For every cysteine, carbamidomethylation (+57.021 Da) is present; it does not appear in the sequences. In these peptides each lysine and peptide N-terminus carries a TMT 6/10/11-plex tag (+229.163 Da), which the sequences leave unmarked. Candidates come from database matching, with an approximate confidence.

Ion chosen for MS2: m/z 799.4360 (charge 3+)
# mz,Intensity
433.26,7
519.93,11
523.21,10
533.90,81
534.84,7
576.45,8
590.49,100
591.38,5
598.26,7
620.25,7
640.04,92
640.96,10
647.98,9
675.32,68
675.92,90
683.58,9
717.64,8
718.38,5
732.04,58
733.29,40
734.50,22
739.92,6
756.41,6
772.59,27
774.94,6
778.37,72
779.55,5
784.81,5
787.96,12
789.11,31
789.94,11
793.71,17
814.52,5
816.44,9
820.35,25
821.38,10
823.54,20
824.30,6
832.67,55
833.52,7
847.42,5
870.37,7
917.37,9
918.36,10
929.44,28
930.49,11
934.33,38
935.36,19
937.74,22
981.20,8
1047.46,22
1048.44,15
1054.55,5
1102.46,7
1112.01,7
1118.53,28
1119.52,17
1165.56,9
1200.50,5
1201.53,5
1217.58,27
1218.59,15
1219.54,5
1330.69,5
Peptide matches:
1) DFQPVLHLVALNSPLSGGM(ox)R, firm
PTMs: oxidation on M19
Chemical formula: C104[13C]4H175N28[15N]O30S
Monoisotopic mass: 2395.2885 Da
Share of listed intensity explained: 69%
Bond coverage: 13 of 19
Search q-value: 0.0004
Protein: Collagen alpha-1(XVIII) chain (COL18A1, P39060)
Neutral mass: 2395.286 Da
Residues the ladder does not order: D1-Q3, P4-V5, P14-L15, G17-M19
Identified fragments:
523.21: y5
733.29: y7 +PL
820.35: y8 +S
934.33: y9 +N
1047.46: y10 +L
1118.53: y11 +A
1217.58: y12 +V
1330.69: y13 +L
620.25: b3 +DFQ
816.44: b5 +PV
929.44: b6 +L
533.90: b7++ +H
590.49: b8++ +L
640.04: b9++ +V
675.32: b10++ +A
732.04: b11++ +L
789.11: b12++ +N
832.67: b13++ +S
937.74: b15++ +PL
981.20: b16++ +S
1112.01: b19++ +GGM(ox)
917.37: y9-NH3
1200.50: y12-NH3
823.54: b13-H2O++
793.71: prec-H2O+++
821.38: y8 isotope
930.49: b6 isotope
935.36: y9 isotope
1048.44: y10 isotope
1119.52: y11 isotope
1201.53: y12-NH3 isotope
1218.59: y12 isotope

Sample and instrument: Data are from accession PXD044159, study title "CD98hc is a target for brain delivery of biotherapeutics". Species of origin: Homo sapiens. The protease here was trypsin. Measured on Orbitrap Fusion (CID). MS2 resolution: low (0.5 m/z tolerance).